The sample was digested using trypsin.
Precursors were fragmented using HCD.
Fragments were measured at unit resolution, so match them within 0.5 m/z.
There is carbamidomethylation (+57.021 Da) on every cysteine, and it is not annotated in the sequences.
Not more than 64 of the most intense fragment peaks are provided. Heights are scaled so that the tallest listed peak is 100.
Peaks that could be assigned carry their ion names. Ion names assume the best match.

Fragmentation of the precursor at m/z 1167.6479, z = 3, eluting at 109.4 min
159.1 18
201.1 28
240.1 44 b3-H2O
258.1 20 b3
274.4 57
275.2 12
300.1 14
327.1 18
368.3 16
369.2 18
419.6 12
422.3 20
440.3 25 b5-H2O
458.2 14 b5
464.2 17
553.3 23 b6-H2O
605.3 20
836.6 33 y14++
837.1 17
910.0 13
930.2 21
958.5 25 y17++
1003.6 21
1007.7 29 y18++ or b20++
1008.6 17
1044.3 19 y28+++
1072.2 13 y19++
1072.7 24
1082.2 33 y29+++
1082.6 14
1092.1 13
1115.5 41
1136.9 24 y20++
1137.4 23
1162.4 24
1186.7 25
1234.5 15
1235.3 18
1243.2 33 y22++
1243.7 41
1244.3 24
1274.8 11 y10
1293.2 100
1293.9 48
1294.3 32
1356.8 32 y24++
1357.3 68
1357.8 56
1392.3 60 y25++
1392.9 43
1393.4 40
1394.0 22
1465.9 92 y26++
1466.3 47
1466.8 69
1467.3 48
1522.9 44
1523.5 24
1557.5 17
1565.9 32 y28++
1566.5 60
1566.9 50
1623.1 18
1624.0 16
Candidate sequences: {"ASVISLFAKVNVEEVGGEALGRLLVVYPWTQR": "45%", "ASVLSLFAKVNVEEVGGEALGRLLVVYPWTQR": "45%"}
Precursor neutral mass: 3499.922 Da